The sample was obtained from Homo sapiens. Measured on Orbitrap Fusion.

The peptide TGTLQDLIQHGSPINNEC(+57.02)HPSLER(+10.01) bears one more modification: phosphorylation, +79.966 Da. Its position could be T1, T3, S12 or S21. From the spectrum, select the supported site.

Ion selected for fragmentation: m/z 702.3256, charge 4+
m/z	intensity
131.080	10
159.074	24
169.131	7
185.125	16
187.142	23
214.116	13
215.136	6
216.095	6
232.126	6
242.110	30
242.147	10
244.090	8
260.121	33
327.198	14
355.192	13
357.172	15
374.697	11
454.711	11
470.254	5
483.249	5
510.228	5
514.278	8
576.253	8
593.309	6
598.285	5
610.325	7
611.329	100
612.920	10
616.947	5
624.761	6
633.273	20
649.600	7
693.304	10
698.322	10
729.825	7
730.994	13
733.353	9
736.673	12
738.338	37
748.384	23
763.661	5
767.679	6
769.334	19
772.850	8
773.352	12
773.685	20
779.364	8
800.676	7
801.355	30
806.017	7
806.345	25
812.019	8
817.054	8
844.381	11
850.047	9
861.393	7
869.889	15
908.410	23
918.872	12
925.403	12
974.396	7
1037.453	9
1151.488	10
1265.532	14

On the basis of b3 at 260.121, y18 3+ at 730.994 and y19 3+ at 769.334, the site that fits is S12, not T3. Checked against y5 at 611.329, y6 at 748.384 and y7 at 908.410: S12 fits, no fit for S21. S12 accounts for b2 at 159.074, b3 at 260.121 and y19 3+ at 769.334, which T1 cannot do. The modification resides on S12; written in full, TGTLQDLIQHGS(+79.97)PINNEC(+57.02)HPSLER(+10.01).

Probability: 0.99
Peak labels: a2 at 131.080, b2 at 159.074, y1 at 185.125, int(TL-CO) at 187.142, int(TL) at 215.136, int(QD-CO) at 216.095, a3 at 232.126, b3-H2O at 242.110, int(LQ) at 242.147, int(QD) at 244.090, b3 at 260.121, b4-H2O at 355.192, int(LQD) at 357.172, y6 2+ at 374.697, y7 2+ at 454.711, int(LQDL) at 470.254, b5-H2O at 483.249, y8-H2O 2+ at 510.228, y4 at 514.278, y9 2+ at 576.253, y5 at 611.329, y15 3+ at 612.920, y10-NH3 2+ at 624.761, y10 2+ at 633.273, y17 3+ at 693.304, y12-NH3 2+ at 729.825, y18 3+ at 730.994, y12 2+ at 738.338, y6 at 748.384, y19 3+ at 769.334, y13-H3PO4 2+ at 772.850, y13-H3PO4 2+ M+1 at 773.352, y14-H3PO4 2+ at 801.355, y20 3+ at 812.019, y15-H3PO4 2+ at 869.889, y7 at 908.410, y15 2+ at 918.872, y16-NH3 2+ at 974.396, y8 at 1037.453, y9 at 1151.488, y10 at 1265.532